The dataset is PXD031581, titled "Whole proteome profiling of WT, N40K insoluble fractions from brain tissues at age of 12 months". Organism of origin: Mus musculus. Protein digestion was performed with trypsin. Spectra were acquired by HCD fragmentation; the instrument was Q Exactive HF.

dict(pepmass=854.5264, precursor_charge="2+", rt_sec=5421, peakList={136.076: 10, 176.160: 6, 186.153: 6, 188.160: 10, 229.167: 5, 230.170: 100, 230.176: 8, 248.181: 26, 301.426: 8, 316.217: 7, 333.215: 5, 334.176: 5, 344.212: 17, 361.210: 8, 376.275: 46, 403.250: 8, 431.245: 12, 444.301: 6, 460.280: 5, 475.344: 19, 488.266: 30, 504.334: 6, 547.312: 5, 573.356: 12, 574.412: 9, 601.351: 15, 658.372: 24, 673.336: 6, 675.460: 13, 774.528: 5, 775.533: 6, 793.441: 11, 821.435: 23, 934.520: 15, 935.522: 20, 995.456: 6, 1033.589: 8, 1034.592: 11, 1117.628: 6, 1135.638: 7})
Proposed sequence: [TMT6plex]-NSGIGYLVTVVK[TMT6plex] 99%
PTMs: a TMT 6/10/11-plex tag on the N-terminus and a TMT 6/10/11-plex tag on K12
Formula: C73[13C]8H136N16[15N]2O21
Explained intensity: 70%
Bond coverage: 11 of 11
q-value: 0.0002
Source protein: Protocadherin-19 (Pcdh19, Q80TF3)
Taxon: Mus musculus
Precursor neutral mass: 1707.038 Da
Stretches of unproven order: none
Explained peaks:
136.08  Imm-Y
230.17  cleaved tag
316.22  a1
334.18  int(IGY)
344.21  b1
376.28  y1
403.25  a2
431.25  b2
475.34  y2
488.27  b3
573.36  a4
574.41  y3
601.35  b4
658.37  b5
675.46  y4
774.53  y5
793.44  a6
821.44  b6
934.52  b7
1033.59  b8